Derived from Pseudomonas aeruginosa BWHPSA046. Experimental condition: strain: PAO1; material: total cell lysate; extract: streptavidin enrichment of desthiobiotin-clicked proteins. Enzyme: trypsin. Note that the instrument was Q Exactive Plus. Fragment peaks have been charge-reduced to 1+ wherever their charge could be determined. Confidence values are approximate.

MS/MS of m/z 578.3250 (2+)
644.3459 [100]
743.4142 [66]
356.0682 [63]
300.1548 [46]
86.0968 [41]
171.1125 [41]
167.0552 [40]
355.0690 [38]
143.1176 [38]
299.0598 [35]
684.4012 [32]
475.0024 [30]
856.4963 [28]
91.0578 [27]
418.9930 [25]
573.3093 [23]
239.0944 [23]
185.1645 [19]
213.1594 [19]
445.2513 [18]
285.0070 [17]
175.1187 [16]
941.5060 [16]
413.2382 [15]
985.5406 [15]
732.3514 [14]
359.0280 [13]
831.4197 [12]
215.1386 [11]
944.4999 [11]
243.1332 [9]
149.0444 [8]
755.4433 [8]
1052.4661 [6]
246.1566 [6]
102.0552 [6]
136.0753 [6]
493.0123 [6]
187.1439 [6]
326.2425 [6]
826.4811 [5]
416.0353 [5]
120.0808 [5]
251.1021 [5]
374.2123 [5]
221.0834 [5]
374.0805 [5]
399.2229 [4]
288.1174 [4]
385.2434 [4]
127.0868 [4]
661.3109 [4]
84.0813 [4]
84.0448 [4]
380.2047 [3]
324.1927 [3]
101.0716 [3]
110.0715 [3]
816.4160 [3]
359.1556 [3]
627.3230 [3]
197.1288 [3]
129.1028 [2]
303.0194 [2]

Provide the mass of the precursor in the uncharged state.
Take the m/z, subtract 1.00728, multiply what remains by 2, and you get 1154.635 Da.

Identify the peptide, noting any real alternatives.
* GIELVAQAQAR 99%

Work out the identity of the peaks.
* 84.0448 = imm(E-H2O)
* 86.0968 = imm(L/I)
* 101.0716 = imm(Q)
* 102.0552 = imm(E)
* 143.1176 = a2+
* 171.1125 = b2+
* 175.1187 = y1+
* 185.1645 = int(LV-CO)
* 213.1594 = int(LV)
* 215.1386 = int(IE-CO)
* 243.1332 = int(IE)
* 246.1566 = y2+
* 300.1548 = b3+
* 374.2123 = y3+
* 385.2434 = a4+
* 413.2382 = b4+
* 445.2513 = y4+
* 573.3093 = y5+
* 627.3230 = y6-NH3+
* 644.3459 = y6+
* 743.4142 = y7+
* 856.4963 = y8+
* 985.5406 = y9+